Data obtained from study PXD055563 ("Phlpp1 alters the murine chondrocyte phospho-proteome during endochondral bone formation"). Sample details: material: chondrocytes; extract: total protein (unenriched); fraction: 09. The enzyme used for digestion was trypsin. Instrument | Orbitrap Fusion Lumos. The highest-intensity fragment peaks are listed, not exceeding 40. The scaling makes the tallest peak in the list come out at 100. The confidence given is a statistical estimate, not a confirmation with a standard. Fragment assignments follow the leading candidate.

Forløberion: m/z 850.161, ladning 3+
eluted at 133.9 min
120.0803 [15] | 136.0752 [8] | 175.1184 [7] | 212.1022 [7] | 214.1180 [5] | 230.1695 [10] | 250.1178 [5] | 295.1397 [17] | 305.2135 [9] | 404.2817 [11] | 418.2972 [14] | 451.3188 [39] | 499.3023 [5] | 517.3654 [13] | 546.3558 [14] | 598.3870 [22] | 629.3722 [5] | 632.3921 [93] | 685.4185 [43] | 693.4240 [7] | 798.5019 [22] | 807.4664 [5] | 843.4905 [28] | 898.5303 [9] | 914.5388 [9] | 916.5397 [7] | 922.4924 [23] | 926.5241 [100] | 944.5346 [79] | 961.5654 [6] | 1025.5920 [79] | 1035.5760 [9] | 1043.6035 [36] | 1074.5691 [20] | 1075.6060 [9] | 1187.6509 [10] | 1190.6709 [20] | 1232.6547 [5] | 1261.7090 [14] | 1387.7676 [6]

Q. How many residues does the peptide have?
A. It contains 17 residues.

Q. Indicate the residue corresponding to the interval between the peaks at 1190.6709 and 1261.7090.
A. gap=71.0381; residue=alanine (A); residue mass=71.0371

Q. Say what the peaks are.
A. [(120.08, "F immonium"), (136.08, "Y immonium"), (212.10, "internal PN"), (214.12, "internal VN"), (305.21, "whole tag"), (404.28, "b1"), (451.32, "y1"), (517.37, "b2"), (598.39, "y2"), (632.39, "b3"), (685.42, "y3"), (798.50, "y4"), (843.49, "b5"), (916.54, "a6"), (926.52, "b6-H2O"), (944.53, "b6"), (961.57, "y5"), (1025.59, "b7-H2O"), (1043.60, "b7"), (1075.61, "y6"), (1190.67, "b8"), (1261.71, "b9")]

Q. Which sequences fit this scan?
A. (+304.21)-VLDPNTVFALVNYISFK(+304.21)
How sure: 0.99
Looks chimeric with: (+304.21)-IQFNDLQSLLC(+57.02)ATLQNVLR [z=3] - y1 175.12, b2 546.36, y5 629.37, b3 693.42, b4 807.47, y8 914.54, b5 922.49, b6 1035.58, y9 1074.57, y10 1187.65, y12 1387.77